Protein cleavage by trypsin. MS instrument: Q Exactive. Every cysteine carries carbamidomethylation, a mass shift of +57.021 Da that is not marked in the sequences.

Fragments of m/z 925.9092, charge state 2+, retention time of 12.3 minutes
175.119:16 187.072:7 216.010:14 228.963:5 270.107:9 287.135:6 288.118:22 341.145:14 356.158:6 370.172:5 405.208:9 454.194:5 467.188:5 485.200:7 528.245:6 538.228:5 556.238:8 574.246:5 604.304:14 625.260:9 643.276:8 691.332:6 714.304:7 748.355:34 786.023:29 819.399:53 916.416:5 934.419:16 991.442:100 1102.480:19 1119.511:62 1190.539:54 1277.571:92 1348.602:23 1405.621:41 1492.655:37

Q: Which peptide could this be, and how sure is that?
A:
1. GETASGASAQGDAGSAQTER | 99%

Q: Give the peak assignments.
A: 175.119 [y1]; 187.072 [b2]; 270.107 [b3-H2O]; 287.135 [y2-NH3]; 288.118 [b3]; 341.145 [b4-H2O]; 405.208 [y3]; 485.200 [b6-H2O]; 556.238 [b7-H2O]; 574.246 [b7]; 604.304 [y5]; 643.276 [b8-H2O]; 691.332 [y6]; 714.304 [b9-H2O]; 748.355 [y7]; 819.399 [y8]; 916.416 [y9-H2O]; 934.419 [y9]; 991.442 [y10]; 1102.480 [y11-NH3]; 1119.511 [y11]; 1190.539 [y12]; 1277.571 [y13]; 1348.602 [y14]; 1405.621 [y15]; 1492.655 [y16]

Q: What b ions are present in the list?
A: b2, b3 and b7.

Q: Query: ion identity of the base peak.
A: The ion y10 gives the peak at m/z 991.442; it corresponds to the last 10 residues (GDAGSAQTER), charge 1+.

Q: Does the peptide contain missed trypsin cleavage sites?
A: Missed cleavages: none.

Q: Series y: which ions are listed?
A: y1, y3, y5, y6, y7, y8, y9, y10, y11, y12, y13, y14, y15 and y16.